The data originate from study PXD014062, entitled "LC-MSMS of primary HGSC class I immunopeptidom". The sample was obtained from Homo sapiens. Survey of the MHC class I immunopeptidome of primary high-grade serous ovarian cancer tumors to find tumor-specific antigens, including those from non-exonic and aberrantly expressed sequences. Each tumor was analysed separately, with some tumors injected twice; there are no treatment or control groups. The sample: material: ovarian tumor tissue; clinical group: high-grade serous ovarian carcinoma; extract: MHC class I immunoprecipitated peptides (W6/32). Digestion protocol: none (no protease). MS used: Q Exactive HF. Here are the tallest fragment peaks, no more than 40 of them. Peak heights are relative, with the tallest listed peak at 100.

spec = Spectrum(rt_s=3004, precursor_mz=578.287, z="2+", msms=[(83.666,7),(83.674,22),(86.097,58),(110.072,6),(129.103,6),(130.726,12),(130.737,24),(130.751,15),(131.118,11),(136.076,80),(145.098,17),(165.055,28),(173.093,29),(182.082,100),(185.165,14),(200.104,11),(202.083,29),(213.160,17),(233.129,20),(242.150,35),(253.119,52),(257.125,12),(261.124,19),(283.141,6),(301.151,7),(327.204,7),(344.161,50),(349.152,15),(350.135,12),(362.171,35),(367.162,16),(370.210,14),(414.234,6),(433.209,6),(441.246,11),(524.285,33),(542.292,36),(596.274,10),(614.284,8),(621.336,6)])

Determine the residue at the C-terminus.
Y = tyrosine.

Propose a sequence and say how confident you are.
IQQATPYTAY (0.99)

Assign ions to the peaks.
182.082: y1; 136.076: imm. Y; 86.097: imm. L/I; 253.119: y2; 344.161: internal-TPY-H2O; 542.292: b5; 362.171: internal-TPY; 242.150: b2; 524.285: b5-H2O; 173.093: internal-AT; 233.129: internal-PY-CO; 261.124: internal-PY; 145.098: internal-AT-CO; 370.210: b3; 257.125: internal-QQ; 441.246: b4; 200.104: internal-QA; 596.274: y5-H2O; 614.284: y5; 301.151: internal-QAT; 283.141: internal-QAT-H2O; 621.336: b6-H2O; 433.209: internal-ATPY

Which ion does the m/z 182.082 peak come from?
m/z 182.082 is y1: the last residue (Y), charge 1+.

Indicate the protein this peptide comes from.
Protein phosphatase EYA2 (EYA2, O00167), residues 78 to 87.